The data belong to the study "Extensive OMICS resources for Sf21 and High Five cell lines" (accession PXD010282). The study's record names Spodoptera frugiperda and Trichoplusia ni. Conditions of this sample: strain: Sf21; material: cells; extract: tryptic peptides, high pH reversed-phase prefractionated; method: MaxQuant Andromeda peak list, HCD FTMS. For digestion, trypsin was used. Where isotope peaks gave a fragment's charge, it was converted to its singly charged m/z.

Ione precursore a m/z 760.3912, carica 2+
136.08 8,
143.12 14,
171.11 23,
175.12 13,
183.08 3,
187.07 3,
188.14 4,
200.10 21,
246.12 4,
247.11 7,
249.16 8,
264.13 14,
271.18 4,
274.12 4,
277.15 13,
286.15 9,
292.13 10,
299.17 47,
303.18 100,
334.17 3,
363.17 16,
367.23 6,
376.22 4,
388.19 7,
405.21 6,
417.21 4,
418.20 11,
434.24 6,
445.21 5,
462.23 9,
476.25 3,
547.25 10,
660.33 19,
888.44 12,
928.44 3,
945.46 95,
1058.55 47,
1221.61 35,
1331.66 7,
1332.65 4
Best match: VAQYLGEVLEDQR
Estimated probability: 99%
Other possibilities: none in contention
Mods: none
Monoisotopic mass: 1518.7678 Da
Error: +0.0 ppm
Explained intensity: 92%
Bonds covered: 10 of 12
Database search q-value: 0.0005
Precursor neutral mass: 1518.768 Da
Order not fixed by the main ion series: V1-A2, E7-V8
Matched peaks: y1 at 175.12; y2 at 303.18; y3 at 418.20; y4 at 547.25; y5 at 660.33; y7 at 888.44; y8 at 945.46; y9 at 1058.55; y10 at 1221.61; b2 at 171.11; b3 at 299.17; b4 at 462.23; y2-NH3 at 286.15; y8-NH3 at 928.44; y11-H2O at 1331.66; y11-NH3 at 1332.65; b4-NH3 at 445.21; a2 at 143.12; a3 at 271.18; a4 at 434.24; int(GE) at 187.07; int(AQ) at 200.10; int(YL-CO) at 249.16; int(QY-CO) at 264.13; int(YL) at 277.15; int(QY) at 292.13; int(AQY) at 363.17; int(QYL) at 405.21; int(AQYL) at 476.25; immonium Y at 136.08